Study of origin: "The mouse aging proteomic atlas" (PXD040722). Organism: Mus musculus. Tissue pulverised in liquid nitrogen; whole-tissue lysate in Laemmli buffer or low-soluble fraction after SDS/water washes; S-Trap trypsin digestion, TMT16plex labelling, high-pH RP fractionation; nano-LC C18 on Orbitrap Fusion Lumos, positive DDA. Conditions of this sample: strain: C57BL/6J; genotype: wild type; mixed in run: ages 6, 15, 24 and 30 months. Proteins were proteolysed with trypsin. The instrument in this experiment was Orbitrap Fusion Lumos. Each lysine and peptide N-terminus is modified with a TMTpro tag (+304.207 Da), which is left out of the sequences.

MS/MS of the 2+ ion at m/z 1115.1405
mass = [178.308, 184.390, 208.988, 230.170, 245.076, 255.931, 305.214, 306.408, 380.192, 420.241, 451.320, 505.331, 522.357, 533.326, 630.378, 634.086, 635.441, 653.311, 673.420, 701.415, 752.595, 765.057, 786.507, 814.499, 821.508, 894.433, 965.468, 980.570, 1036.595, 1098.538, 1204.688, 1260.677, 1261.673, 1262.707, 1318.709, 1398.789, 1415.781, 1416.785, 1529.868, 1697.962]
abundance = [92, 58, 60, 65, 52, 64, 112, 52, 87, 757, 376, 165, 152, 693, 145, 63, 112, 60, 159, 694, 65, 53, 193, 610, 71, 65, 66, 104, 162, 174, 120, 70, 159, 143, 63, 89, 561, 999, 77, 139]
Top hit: DLPALPGGPAGGTGELAK [99%]
Mods: only the fixed ones; Chemical formula: C87[13C]14H167N21[15N]4O30; Theoretical neutral mass: 2228.2662 Da; Share of listed intensity explained: 65%; Bonds covered: 11 of 17; Source protein: Endonuclease G, mitochondrial (Endog, O08600); Residues: 46-63; Protein's organism: Mus musculus
Assignments:
b1	420.241
b4	701.415
b2	533.326
b5	814.499
y13	1415.781
y1	451.320
a5	786.507
a2	505.331
y8	1036.595
a4	673.420
y2	522.357
b3	630.378
y10	1204.688
tag ion	305.214
y3	635.441
int PGGPA	380.192
y5	821.508